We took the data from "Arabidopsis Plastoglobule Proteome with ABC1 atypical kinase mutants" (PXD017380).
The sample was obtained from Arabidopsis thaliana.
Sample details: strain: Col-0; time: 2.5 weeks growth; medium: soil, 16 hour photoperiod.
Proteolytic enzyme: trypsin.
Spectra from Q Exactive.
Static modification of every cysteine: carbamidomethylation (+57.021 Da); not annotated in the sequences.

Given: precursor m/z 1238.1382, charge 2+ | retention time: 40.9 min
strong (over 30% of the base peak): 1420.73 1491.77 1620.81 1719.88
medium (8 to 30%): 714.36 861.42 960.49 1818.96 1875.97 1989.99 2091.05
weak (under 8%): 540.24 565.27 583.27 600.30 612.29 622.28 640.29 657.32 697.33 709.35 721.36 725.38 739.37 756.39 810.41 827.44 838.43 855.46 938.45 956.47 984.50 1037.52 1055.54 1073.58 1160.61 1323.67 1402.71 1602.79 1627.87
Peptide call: GVEVTNGVVEAPYSIVFPQAENR, 99%
PTMs: none
Matched intensity: 91%
Bond coverage: 13 of 22
Residues the ladder does not order: G1-V4, T5-N6, P18-R23
Annotation: 583.27 -> b6-NH3 | 600.30 -> b6 | 640.29 -> b7-NH3 | 657.32 -> b7 | 697.33 -> y6-NH3 | 714.36 -> y6 | 739.37 -> b8-NH3 | 756.39 -> b8 | 838.43 -> b9-NH3 | 855.46 -> b9 | 861.42 -> y7 | 960.49 -> y8 | 984.50 -> b10 | 1037.52 -> b11-H2O | 1055.54 -> b11 | 1073.58 -> y9 | 1160.61 -> y10 | 1323.67 -> y11 | 1420.73 -> y12 | 1491.77 -> y13 | 1602.79 -> y14-H2O | 1620.81 -> y14 | 1719.88 -> y15 | 1818.96 -> y16 | 1875.97 -> y17 | 2091.05 -> y19